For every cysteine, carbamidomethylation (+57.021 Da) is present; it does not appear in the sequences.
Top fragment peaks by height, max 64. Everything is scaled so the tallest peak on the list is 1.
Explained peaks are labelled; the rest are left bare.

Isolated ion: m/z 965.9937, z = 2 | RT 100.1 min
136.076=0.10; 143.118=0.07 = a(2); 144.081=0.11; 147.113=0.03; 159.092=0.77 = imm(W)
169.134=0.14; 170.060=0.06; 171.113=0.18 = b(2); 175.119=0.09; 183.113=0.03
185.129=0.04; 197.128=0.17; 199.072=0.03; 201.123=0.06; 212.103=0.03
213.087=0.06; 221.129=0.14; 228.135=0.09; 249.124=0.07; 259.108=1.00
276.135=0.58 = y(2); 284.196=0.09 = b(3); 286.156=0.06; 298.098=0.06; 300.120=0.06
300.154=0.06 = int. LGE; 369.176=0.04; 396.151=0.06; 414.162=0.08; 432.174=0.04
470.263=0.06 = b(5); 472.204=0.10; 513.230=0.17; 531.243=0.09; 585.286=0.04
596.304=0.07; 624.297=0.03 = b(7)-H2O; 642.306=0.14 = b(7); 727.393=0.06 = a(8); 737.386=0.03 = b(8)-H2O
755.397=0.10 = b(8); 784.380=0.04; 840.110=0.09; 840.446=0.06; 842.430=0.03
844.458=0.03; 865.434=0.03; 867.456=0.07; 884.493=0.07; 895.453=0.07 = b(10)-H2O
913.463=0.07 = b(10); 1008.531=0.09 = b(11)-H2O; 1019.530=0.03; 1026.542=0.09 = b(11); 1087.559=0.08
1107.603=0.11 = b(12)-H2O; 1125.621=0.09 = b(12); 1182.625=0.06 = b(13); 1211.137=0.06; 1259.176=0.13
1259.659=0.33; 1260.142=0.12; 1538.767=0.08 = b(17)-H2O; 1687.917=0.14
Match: AVLGEGDIGTLVGGSETVWA
Confidence in the match: very high, 99%
Error: +2.3 ppm
Explained intensity: 39%
Backbone bonds with an ion: 10 of 19
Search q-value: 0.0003
Order not shown by the fragments: A1-V2, G4-E5, G6-D7, G9-T10, G14-V18, W19-A20

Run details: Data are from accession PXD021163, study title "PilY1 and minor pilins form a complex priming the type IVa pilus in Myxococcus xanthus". This sample is of Myxococcus xanthus DK 1622 origin. Recorded for this sample: strain: DK1622 derivative. Proteins were proteolysed with trypsin. Source instrument: Q Exactive.